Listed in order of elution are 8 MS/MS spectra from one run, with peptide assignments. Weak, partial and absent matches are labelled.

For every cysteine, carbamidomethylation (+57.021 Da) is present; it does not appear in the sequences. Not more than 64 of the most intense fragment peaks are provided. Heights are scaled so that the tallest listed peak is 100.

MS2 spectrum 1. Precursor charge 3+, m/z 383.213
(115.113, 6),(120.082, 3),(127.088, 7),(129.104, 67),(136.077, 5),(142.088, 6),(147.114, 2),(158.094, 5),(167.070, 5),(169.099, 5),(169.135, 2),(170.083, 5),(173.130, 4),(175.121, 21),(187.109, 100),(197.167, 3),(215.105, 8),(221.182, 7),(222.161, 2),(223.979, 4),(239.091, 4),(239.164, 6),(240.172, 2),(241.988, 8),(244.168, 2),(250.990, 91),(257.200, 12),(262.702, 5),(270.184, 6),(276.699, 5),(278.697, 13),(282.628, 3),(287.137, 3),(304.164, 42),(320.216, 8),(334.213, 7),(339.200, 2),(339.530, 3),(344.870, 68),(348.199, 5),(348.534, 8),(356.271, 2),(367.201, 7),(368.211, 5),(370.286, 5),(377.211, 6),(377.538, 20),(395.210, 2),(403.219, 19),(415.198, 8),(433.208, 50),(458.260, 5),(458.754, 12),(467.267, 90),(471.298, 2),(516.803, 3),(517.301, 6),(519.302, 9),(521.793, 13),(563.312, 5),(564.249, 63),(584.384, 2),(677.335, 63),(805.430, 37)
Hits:
1) DVKKIMEER [secure]
Modified residues: none; Explained intensity: 65%
What each peak is: 158.094 -> y1-17; 175.121 -> y1; 187.109 -> a2; 215.105 -> b2; 257.200 -> internal KK; 282.628 -> y4^2; 287.137 -> y2-17; 304.164 -> y2; 344.870 -> y8^3; 356.271 -> internal VKK; 370.286 -> internal KKI; 377.211 -> prec-18^3; 377.538 -> prec-17^3; 403.219 -> y6^2; 415.198 -> y3-18; 433.208 -> y3; 458.260 -> y7-18^2; 458.754 -> y7-17^2; 467.267 -> y7^2; 471.298 -> b4; 516.803 -> y8^2; 564.249 -> y4; 584.384 -> b5; 677.335 -> y5; 805.430 -> y6

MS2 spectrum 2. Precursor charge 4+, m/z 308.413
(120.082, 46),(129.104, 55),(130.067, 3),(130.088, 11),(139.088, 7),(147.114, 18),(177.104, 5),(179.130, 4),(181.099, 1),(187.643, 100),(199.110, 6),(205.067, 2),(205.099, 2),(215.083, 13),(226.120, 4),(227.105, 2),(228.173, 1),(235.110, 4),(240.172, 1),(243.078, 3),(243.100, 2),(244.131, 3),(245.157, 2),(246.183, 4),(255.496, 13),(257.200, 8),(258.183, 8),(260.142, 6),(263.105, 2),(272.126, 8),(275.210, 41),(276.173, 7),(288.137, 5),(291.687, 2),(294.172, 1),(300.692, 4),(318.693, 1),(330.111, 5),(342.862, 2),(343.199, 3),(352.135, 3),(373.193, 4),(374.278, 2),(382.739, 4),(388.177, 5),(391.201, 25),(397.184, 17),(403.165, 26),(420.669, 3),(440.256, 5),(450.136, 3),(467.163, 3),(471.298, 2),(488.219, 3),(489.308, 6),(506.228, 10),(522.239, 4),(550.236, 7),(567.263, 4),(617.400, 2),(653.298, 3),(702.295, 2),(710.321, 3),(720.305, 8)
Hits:
1) M[Oxidation]GFDFKDVKK [secure]
Modified residues: oxidation on M1; Explained intensity: 78%
What each peak is: 120.082 -> imm(F); 129.104 -> y1-18; 130.088 -> y1-17; 147.114 -> y1; 177.104 -> internal GF-28; 179.130 -> y3-17^2; 187.643 -> y3^2; 205.067 -> b2; 205.099 -> internal GF; 228.173 -> internal VK; 235.110 -> internal FD-28; 244.131 -> internal KD; 245.157 -> y4^2; 255.496 -> y6^3; 257.200 -> y2-18; 258.183 -> y2-17; 263.105 -> internal FD; 275.210 -> y2; 276.173 -> internal FK; 288.137 -> b3-64; 300.692 -> y5-17^2; 342.862 -> y8^3; 343.199 -> internal KDV; 352.135 -> b3; 374.278 -> y3; 382.739 -> y6^2; 391.201 -> internal DFK; 403.165 -> b4-64; 420.669 -> b7-17^2; 440.256 -> y7^2; 467.163 -> b4; 471.298 -> y4-18; 489.308 -> y4; 506.228 -> internal DFKD; 550.236 -> b5-64; 617.400 -> y5

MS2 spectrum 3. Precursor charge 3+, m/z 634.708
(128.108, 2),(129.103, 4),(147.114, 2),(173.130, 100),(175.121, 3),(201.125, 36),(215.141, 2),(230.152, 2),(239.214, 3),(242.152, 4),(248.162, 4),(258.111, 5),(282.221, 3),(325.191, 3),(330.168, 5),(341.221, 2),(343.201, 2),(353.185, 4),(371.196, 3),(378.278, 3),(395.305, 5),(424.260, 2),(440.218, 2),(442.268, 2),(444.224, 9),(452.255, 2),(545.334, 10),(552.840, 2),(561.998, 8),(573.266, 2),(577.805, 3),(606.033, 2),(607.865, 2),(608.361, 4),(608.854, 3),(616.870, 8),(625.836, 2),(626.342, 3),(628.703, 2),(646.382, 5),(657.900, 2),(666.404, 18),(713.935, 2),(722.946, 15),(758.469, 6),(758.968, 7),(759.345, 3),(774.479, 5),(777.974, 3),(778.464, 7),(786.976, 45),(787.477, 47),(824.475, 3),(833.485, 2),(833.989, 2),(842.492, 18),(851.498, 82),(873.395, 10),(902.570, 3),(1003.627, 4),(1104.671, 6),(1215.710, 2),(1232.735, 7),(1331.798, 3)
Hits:
1) SLEGALVQTTKKTPSLTK [secure]
Modified residues: none; Explained intensity: 85%
What each peak is: 129.103 -> y1-18; 147.114 -> y1; 173.130 -> a2; 201.125 -> b2; 215.141 -> internal LT; 230.152 -> y2-18; 242.152 -> internal GAL; 248.162 -> y2; 258.111 -> internal EGA; 330.168 -> b3; 341.221 -> internal LVQ; 371.196 -> internal LEGA; 440.218 -> b5-18; 442.268 -> internal LVQT; 545.334 -> y5; 552.840 -> y10^2; 607.865 -> y11-18^2; 608.361 -> y11-17^2; 616.870 -> y11^2; 628.703 -> prec-18^3; 646.382 -> y6; 666.404 -> y12^2; 713.935 -> y13-18^2; 722.946 -> y13^2; 758.469 -> y14^2; 758.968 -> y14^2+i; 774.479 -> y7; 777.974 -> y15-18^2; 778.464 -> y15-17^2; 786.976 -> y15^2; 787.477 -> y15^2+i; 842.492 -> y16-18^2; 851.498 -> y16^2; 902.570 -> y8; 1003.627 -> y9; 1104.671 -> y10; 1215.710 -> y11-17; 1232.735 -> y11; 1331.798 -> y12

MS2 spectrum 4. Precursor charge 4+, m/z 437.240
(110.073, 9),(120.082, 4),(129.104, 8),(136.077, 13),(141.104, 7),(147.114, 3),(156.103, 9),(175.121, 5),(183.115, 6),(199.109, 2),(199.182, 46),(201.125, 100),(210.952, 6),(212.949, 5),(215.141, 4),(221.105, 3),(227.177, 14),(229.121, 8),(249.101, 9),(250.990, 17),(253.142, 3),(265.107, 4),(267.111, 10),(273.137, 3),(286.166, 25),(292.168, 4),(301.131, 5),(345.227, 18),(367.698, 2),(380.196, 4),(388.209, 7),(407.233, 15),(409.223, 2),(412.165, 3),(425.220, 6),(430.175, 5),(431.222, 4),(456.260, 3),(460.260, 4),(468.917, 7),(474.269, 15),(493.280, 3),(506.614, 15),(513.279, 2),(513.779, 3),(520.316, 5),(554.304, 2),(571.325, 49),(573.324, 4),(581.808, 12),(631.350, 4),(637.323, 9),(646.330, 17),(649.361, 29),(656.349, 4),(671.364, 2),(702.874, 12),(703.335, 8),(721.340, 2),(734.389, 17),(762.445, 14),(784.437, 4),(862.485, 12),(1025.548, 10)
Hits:
1) DILIEHYKYPEGIR [secure]
Modified residues: none; Explained intensity: 72%
What each peak is: 110.073 -> imm(H); 136.077 -> imm(Y); 175.121 -> y1; 199.182 -> internal IL-28; 201.125 -> a2; 227.177 -> internal IL; 229.121 -> b2; 249.101 -> internal EH-18; 267.111 -> internal EH; 273.137 -> internal HY-28; 286.166 -> y5^2; 292.168 -> internal YK; 301.131 -> internal HY; 345.227 -> y3; 367.698 -> y6^2; 380.196 -> internal IEH; 388.209 -> y9^3; 412.165 -> internal EHY-18; 430.175 -> internal EHY; 431.222 -> y10^3; 456.260 -> y4-18; 468.917 -> y11^3; 474.269 -> y4; 493.280 -> internal LIEH; 506.614 -> y12^3; 513.279 -> y8^2; 554.304 -> y5-17; 571.325 -> y5; 581.808 -> y9^2; 637.323 -> y10-18^2; 646.330 -> y10^2; 702.874 -> y11^2; 734.389 -> y6; 862.485 -> y7; 1025.548 -> y8

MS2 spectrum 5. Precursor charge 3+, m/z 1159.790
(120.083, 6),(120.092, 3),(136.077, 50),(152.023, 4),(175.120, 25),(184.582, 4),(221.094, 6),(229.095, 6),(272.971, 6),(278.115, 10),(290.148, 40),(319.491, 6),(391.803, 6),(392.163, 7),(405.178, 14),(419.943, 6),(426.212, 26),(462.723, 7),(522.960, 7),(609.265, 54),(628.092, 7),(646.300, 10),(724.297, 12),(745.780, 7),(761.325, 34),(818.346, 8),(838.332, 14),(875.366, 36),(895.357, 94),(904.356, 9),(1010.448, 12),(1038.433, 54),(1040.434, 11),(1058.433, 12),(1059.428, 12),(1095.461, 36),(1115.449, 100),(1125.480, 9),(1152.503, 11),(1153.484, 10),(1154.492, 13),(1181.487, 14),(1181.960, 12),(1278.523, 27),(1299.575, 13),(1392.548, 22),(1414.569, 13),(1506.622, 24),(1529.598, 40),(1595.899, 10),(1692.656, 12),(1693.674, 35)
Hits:
1) [Acetyl]-RGGDGYDGGYGGFDDYGGYNNYGYGNDGFDDR [probable]
Modified residues: acetylation on the N-terminus; Explained intensity: 54%
What each peak is: 120.083 -> imm(F); 136.077 -> imm(Y); 175.120 -> y1; 221.094 -> internal GY; 229.095 -> internal NN; 278.115 -> internal YN; 290.148 -> y2; 392.163 -> internal YNN; 405.178 -> y3; 609.265 -> y5; 724.297 -> y6; 838.332 -> y7; 895.357 -> y8; 1040.434 -> b10; 1058.433 -> y9; 1059.428 -> y9+i; 1115.449 -> y10; 1181.960 -> b22^2; 1278.523 -> y11; 1392.548 -> y12; 1506.622 -> y13

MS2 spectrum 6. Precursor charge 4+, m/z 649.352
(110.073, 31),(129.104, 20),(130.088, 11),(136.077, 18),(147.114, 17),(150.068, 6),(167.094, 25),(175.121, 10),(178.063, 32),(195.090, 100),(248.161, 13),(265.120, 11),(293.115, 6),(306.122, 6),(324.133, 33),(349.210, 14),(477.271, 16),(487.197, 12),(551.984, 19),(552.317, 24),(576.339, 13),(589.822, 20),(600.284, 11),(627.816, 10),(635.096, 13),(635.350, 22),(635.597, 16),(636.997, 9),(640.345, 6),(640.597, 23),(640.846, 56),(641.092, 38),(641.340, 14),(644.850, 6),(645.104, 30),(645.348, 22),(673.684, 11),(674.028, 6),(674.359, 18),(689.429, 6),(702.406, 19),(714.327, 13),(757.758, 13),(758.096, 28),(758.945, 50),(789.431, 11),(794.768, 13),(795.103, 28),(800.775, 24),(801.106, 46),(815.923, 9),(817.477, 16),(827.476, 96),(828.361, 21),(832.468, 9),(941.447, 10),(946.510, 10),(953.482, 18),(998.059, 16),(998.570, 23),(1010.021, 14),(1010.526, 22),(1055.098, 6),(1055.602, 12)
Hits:
1) GHEYINNIHLTRSLEGALVQTTK [secure]
Modified residues: none; Explained intensity: 71%
What each peak is: 110.073 -> imm(H); 129.104 -> y1-18; 130.088 -> y1-17; 136.077 -> imm(Y); 147.114 -> y1; 167.094 -> a2; 195.090 -> b2; 248.161 -> y2; 265.120 -> internal EY-28; 293.115 -> internal EY; 306.122 -> b3-18; 324.133 -> b3; 349.210 -> y3; 477.271 -> y4; 487.197 -> b4; 551.984 -> y15^3; 552.317 -> y15^3+i; 576.339 -> y5; 600.284 -> b5; 635.096 -> y22^4; 635.350 -> y22^4+i; 635.597 -> y22^4+2i; 644.850 -> prec-18^4; 645.104 -> prec-17^4; 673.684 -> b18^3; 689.429 -> y6; 702.406 -> y13^2; 714.327 -> b6; 757.758 -> y20^3; 758.096 -> y20^3+i; 758.945 -> y14^2; 800.775 -> y21^3; 801.106 -> y21^3+i; 815.923 -> b14-18^2; 817.477 -> y8; 827.476 -> y15^2; 828.361 -> b7; 941.447 -> b8; 946.510 -> y9; 953.482 -> b17^2; 998.059 -> y18^2; 1010.021 -> b18^2; 1010.526 -> b18^2+i

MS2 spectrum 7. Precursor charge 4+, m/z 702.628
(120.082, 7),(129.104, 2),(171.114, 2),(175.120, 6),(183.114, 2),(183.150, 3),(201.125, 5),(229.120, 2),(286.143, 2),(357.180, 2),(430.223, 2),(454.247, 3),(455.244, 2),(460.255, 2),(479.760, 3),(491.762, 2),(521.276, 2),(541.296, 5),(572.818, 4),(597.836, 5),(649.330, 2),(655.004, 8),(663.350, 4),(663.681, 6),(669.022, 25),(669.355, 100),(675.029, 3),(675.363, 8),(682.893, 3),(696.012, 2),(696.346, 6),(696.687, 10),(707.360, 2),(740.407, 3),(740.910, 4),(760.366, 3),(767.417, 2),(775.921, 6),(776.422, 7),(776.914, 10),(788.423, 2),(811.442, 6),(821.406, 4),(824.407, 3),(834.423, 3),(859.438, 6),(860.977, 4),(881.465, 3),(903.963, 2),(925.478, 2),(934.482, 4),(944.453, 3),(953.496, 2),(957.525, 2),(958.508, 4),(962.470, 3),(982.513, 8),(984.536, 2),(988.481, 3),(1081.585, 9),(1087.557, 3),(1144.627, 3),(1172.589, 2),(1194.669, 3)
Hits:
1) EVPISNGSGFVVAADGLIVTNAHVVADR [secure]
Modified residues: none; Explained intensity: 28%
What each peak is: 120.082 -> imm(F); 175.120 -> y1; 201.125 -> a2; 229.120 -> b2; 286.143 -> internal DGL; 357.180 -> internal VAAD; 460.255 -> y4; 491.762 -> y9^2; 541.296 -> y10^2; 597.836 -> y11^2; 682.893 -> y13^2; 740.407 -> y14^2; 740.910 -> y14^2+i; 767.417 -> y7; 775.921 -> y15^2; 776.422 -> y15^2+i; 811.442 -> y16^2; 860.977 -> y17^2; 881.465 -> y8; 982.513 -> y9; 988.481 -> b10; 1081.585 -> y10; 1087.557 -> b11; 1194.669 -> y11

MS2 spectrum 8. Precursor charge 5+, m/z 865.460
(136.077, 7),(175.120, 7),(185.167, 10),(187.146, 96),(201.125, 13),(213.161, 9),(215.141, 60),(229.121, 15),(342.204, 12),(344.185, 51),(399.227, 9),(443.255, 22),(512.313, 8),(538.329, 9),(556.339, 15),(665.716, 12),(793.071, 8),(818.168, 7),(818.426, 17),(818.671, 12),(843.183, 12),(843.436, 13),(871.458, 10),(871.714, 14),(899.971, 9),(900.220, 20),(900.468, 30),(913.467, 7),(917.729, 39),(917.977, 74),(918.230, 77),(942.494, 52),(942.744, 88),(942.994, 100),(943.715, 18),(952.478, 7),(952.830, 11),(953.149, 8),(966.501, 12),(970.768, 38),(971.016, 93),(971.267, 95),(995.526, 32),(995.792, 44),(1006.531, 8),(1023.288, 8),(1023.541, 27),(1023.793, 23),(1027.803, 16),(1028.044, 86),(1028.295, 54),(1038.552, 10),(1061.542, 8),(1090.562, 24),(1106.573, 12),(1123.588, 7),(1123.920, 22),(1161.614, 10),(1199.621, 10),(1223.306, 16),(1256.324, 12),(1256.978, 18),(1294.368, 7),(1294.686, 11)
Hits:
1) TLEVLVADLVSAQKDTTENELNQTSLQREISPEEPLRR selected as M+1 [outside chance]
2) TLEVLVADLVSAQKDTTEN[Deamidated]ELNQTSLQREISPEEPLRR [outside chance]
3) TLEVLVADLVSAQKDTTENELN[Deamidated]QTSLQREISPEEPLRR [outside chance]
4) TLEVLVADLVSAQ[Deamidated]KDTTENELNQTSLQREISPEEPLRR [outside chance]
What each peak is (first sequence): 175.120 -> y1; 187.146 -> a2; 215.141 -> b2; 342.204 -> internal LEV; 344.185 -> b3; 399.227 -> internal LVAD; 443.255 -> b4; 538.329 -> b5-18; 556.339 -> b5; 952.478 -> y24^3; 966.501 -> y8-17; 1061.542 -> y27^3; 1090.562 -> y28^3; 1123.588 -> y29^3; 1123.920 -> y29^3+i; 1199.621 -> y31^3; 1223.306 -> y32^3; 1256.324 -> y33^3

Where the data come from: Material from Homo sapiens was analysed. The proteins had been digested by trypsin. The fragmentation method was HCD.